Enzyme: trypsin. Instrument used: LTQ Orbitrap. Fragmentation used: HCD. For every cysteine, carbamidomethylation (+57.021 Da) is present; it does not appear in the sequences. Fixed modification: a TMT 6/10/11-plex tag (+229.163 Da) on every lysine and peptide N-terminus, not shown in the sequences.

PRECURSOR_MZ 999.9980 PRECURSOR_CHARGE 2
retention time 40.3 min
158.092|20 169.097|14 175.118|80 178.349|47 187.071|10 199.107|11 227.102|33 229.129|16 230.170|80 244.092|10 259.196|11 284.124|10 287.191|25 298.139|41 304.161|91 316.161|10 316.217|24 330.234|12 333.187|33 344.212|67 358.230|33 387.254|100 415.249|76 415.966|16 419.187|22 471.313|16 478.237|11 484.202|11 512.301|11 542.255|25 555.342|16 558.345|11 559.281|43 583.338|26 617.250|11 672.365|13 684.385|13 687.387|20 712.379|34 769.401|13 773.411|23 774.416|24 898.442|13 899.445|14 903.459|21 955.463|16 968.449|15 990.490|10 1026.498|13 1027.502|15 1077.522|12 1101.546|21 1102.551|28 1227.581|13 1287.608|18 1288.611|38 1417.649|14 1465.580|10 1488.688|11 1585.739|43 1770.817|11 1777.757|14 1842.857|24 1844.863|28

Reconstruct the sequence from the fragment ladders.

The precursor sits at m/z 999.9980 with charge 2+, so the neutral mass is 1997.981 Da.

In the y series, reading runs from the C-terminus and begins at water plus a proton (19.018):
y1 175.118: +156.100 = R
y3 333.187: +158.069 = maybe A + S, or G + T; order not shown
y5 559.281: +226.094 = maybe E + P; order not shown
y6 672.365: +113.084 = L/I
y7 773.411: +101.046 = T
y 1101.546: +328.135 = a gap that this step does not resolve
y 1287.608: +186.062 = maybe W, or A + D, or E + G; order not shown
Step from the last y ion to MH+: 711.38 = a gap that this step does not resolve

b series, read from the N-terminus, starting from a proton (1.007):
b1 287.191: +286.184 = G with the terminal +229.16
b2 344.212: +57.021 = G
b3 415.249: +71.037 = A
b4 512.301: +97.052 = P
b5 583.338: +71.037 = A
b6 712.379: +129.041 = E
b7 769.401: +57.022 = G
b8 898.442: +129.041 = E
b9 955.463: +57.021 = G
b10 1026.498: +71.035 = A

Joining the ladders at b 1026.498 and y 773.411: 200.09 = maybe A + E; order not shown

Result: GGAPAEGEGA[200.09 Da]TL[226.094 Da][158.069 Da]R, incomplete where a mass is shown. Mass does not tell L from I, so L stands for either.

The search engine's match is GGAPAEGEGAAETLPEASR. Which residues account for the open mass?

200.09: AE, 200.080 by calculation
226.094: PE, 226.095 by calculation
158.069: AS, 158.069 by calculation
Total: 1997.986 Da calculated, 1997.981 Da from the precursor.

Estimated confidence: confident, 99%
Annotation:
y1-NH3+ 158.092
int AP 169.097
y1+ 175.118
int EG 187.071
int PE-CO 199.107
int PE 227.102
tag ion 230.170
int GEG 244.092
a1+ 259.196
b1+ 287.191
int PAE 298.139
y3-NH3+ 316.161
a2+ 316.217
y3+ 333.187
b2+ 344.212
a3+ 387.254
b3+ 415.249
int PAEGE 484.202
b4+ 512.301
y5-NH3+ 542.255
a5+ 555.342
y5+ 559.281
b5+ 583.338
y6+ 672.365
a6+ 684.385
b6+ 712.379
b7+ 769.401
y7+ 773.411
b8+ 898.442
b8+ 13C 899.445
b9+ 955.463
b10+ 1026.498
y10-NH3+ 1027.502
y11+ 1101.546
y11+ 13C 1102.551
y13+ 1287.608